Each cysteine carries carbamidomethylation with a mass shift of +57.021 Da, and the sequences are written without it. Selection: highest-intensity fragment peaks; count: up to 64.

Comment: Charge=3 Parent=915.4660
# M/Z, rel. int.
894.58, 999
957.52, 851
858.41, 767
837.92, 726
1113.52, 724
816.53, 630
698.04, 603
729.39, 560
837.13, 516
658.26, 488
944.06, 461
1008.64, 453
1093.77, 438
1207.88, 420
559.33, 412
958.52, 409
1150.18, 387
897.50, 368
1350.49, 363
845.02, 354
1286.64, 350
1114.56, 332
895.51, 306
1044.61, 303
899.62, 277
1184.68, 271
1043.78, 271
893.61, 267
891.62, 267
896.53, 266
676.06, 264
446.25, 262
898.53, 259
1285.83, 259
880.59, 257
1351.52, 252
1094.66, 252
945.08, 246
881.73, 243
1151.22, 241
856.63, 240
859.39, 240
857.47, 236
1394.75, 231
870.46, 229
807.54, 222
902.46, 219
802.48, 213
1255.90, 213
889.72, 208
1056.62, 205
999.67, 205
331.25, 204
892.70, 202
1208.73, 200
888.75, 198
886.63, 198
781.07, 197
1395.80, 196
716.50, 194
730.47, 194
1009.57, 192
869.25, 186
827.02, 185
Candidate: FSPGYM[+15.9949]AMAHQLPIAGVVEAVIDGVR
Assignment confidence: uncertain
Close rivals: FSPGYMAM[+15.9949]AHQLPIAGVVEAVIDGVR, outside chance
Observed mass: 2743.376 Da
Peak labels (first sequence): 331.25 -> y3, 446.25 -> y4, 559.33 -> y5, 658.26 -> y6, 729.39 -> y7, 858.41 -> y8, 957.52 -> y9, 1056.62 -> y10, 1113.52 -> y11, 1184.68 -> y12, 1394.75 -> y14, 698.04 -> y14²⁺, 1255.90 -> y24²⁺, 1350.49 -> b12, 676.06 -> b12²⁺, 781.07 -> b14²⁺, 816.53 -> b15²⁺, 845.02 -> b16²⁺, 894.58 -> b17²⁺, 944.06 -> b18²⁺, 1008.64 -> b19²⁺, 1043.78 -> b20²⁺, 1093.77 -> b21²⁺, 1150.18 -> b22²⁺, 1207.88 -> b23²⁺, 1285.83 -> b25²⁺, 807.54 -> b15-H2O²⁺, 999.67 -> b19-H2O²⁺, 730.47 -> y7 M+1, 859.39 -> y8 M+1, 958.52 -> y9 M+1, 1114.56 -> y11 M+1, 1351.52 -> b12 M+1, 1395.80 -> y14 M+1

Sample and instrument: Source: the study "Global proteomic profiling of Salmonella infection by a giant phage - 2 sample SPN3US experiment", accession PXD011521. The digest was prepared with trypsin. Source instrument: LTQ Orbitrap Velos. MS2 resolution: low (0.5 m/z tolerance).